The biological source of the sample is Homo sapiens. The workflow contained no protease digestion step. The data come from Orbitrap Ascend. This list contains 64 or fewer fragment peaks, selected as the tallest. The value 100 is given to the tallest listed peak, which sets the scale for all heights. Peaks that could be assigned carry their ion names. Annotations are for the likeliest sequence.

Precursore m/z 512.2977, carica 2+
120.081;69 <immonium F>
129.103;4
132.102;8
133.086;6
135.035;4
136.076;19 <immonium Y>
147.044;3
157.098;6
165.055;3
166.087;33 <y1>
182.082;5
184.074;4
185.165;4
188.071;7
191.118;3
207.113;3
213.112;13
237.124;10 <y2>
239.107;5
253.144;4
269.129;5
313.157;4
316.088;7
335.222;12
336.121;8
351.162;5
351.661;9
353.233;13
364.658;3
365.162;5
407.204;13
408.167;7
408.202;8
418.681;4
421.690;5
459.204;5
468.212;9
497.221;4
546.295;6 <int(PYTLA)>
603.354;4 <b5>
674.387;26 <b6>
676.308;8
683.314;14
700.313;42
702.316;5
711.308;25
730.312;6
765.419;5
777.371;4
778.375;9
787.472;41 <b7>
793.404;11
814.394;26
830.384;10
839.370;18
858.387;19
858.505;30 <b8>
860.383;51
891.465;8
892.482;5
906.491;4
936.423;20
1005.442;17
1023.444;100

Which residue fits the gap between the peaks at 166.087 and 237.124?
Between the peaks lies a gap of 71.037, matching alanine (A), for which the residue mass is 71.037.

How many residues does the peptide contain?
9 residues long.

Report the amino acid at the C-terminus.
Phenylalanine, F.

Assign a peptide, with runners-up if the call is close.
KPYTLALAF
Assignment confidence: highly likely, 95%
Alternatives: none close